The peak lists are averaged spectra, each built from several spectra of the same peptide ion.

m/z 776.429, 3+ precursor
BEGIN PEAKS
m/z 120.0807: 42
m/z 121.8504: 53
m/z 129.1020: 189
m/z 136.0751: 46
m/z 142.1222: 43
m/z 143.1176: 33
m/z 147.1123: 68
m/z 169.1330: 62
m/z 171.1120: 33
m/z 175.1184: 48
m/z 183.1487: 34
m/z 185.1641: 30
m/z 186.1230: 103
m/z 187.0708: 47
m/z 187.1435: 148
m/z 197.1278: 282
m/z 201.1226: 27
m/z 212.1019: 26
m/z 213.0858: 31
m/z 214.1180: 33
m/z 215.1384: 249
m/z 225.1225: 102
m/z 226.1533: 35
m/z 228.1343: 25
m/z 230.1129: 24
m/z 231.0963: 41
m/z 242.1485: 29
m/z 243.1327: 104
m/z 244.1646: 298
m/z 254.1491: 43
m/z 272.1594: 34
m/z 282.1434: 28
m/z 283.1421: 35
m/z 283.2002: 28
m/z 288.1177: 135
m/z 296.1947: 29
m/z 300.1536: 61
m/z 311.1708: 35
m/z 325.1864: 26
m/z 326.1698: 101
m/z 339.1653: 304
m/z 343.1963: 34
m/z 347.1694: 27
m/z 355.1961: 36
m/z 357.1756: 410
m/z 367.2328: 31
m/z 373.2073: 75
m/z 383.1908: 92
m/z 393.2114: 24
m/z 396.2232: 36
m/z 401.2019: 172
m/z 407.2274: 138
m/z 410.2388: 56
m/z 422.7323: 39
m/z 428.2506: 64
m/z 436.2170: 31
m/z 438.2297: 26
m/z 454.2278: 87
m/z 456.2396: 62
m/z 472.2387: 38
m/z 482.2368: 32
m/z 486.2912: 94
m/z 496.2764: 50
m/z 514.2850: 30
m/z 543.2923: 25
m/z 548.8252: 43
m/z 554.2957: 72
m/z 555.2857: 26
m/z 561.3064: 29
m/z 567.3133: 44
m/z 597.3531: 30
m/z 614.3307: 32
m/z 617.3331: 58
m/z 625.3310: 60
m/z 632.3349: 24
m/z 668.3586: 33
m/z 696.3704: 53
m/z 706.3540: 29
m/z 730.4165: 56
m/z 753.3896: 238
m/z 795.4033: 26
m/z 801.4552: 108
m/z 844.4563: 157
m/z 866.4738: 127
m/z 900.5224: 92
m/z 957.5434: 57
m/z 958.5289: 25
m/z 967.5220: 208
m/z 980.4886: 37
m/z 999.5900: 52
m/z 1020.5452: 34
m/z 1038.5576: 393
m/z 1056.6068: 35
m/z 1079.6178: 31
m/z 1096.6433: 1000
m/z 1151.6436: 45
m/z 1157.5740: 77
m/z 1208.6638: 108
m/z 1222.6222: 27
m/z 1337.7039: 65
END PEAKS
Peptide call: KVLVN[Deamidated]DKGGN[Deamidated]LMVLPLDQMLK (highly likely, 85%); GEVLENLIPEAFAVVREASKR (less likely, 5%)
The evidence is split between these peptides.
Modified residues: deamidation on N5 and deamidation on N10 | Chemical formula: C103H179N25O31S2 | Calculated monoisotopic mass: 2326.2640 Da | Taxon: Escherichia coli | Order not shown by the fragments: K1-G8, G9-M12, P15-L20
Peak assignments (first sequence):
* 129.1020 = y1-18
* 147.1123 = y1
* 422.7323 = y7^2+
* 428.2506 = b8^2+
* 844.4563 = y7
* 957.5434 = y8
* 1056.6068 = y9

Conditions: The sample was obtained from Escherichia coli. The peptide ions were fragmented by HCD.